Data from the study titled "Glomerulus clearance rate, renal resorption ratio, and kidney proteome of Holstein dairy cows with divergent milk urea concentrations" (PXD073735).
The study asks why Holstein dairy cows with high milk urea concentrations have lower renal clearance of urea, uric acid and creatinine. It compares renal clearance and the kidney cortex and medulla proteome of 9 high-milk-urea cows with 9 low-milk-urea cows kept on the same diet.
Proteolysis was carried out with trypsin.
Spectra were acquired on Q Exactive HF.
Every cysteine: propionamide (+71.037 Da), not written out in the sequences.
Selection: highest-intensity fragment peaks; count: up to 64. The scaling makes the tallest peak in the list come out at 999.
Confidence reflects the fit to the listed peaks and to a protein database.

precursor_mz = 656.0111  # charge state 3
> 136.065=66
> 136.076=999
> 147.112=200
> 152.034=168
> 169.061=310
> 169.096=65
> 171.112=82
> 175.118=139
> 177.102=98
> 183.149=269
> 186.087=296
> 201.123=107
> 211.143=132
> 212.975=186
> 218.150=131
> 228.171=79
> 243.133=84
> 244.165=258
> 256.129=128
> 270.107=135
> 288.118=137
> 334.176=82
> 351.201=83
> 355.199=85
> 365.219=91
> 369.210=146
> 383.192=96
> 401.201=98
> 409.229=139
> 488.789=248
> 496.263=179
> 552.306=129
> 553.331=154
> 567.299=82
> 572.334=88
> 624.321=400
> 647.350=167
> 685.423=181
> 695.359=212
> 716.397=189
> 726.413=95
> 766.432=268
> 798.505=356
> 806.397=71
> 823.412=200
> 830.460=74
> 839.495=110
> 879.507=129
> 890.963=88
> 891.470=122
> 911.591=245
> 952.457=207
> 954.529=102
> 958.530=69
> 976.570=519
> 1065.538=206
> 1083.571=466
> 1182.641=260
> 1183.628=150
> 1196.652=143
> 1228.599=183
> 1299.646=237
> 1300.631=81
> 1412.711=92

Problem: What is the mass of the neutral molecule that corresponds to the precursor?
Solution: The expression (m/z − 1.00728) × 3 evaluates to 1965.011 Da.

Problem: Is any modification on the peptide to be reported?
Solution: No, none to report.

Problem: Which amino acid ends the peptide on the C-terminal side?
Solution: The residue is arginine (R).

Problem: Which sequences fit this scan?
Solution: GQPASLLAYLEQAGASPHR [confident, 99%]

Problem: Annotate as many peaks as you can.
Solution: {"136.076": "imm(Y)", "169.061": "b2-NH3", "175.118": "y1", "186.087": "b2", "256.129": "PAS internal", "369.210": "PASL internal", "409.229": "y3", "496.263": "y4", "553.331": "PASLLA internal", "567.299": "y5", "624.321": "y6", "695.359": "y7", "806.397": "y8-NH3", "823.412": "y8", "890.963": "y17++", "891.470": "y17++ iso1", "952.457": "y9", "1065.538": "y10", "1228.599": "y11", "1299.646": "y12", "1412.711": "y13"}
Likely interfering peptide: KVEDLFLTFAK (2+), giving y1 147.112, y2 218.150, b2 228.171, y3 365.219, y6 726.413, y7 839.495, y8 954.529, y9 1083.571, y10 1182.641